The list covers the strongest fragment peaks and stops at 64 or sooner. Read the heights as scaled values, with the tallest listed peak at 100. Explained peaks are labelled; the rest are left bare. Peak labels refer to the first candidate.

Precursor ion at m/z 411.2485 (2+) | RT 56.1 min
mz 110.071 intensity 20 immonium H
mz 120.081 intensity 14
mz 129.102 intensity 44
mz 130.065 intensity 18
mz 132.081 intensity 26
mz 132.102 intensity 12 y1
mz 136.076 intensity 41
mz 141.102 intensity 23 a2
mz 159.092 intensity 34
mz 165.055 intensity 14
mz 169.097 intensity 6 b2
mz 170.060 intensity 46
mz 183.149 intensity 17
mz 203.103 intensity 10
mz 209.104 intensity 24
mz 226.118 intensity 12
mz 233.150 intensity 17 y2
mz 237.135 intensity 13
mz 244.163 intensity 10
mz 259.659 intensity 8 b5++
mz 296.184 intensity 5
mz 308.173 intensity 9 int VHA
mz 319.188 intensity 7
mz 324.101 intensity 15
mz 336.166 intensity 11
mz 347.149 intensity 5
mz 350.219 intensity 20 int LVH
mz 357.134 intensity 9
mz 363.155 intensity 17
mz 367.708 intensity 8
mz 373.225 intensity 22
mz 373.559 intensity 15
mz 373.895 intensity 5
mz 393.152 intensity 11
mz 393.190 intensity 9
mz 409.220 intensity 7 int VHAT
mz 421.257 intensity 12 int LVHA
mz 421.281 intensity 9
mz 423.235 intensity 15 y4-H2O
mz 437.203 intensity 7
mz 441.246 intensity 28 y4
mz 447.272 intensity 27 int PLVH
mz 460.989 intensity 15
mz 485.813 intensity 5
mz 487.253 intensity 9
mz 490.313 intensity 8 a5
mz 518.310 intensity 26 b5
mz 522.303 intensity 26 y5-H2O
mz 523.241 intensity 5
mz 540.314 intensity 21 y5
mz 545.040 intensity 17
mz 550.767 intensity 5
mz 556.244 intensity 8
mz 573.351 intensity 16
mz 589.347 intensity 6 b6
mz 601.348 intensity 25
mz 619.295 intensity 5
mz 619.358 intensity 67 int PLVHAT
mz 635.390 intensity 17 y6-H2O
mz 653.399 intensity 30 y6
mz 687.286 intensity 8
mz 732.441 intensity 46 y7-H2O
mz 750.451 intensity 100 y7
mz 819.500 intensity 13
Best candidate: APLVHATL
Est. probability: 99%
Other possibilities: n/a
Modifications: none
Mass error: +2.1 ppm
Explained intensity: 48%
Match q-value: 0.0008
Protein match: Exportin-1 (XPO1, O14980)
Protein's organism: Homo sapiens
Residues whose order the peaks leave open: none

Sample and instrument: Sample: Homo sapiens. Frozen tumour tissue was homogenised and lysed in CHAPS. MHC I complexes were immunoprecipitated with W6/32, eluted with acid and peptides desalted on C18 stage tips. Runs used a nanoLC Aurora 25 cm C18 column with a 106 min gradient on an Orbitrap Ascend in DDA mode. Data were acquired on peptides that had not been treated with a protease. Measured on Orbitrap Ascend.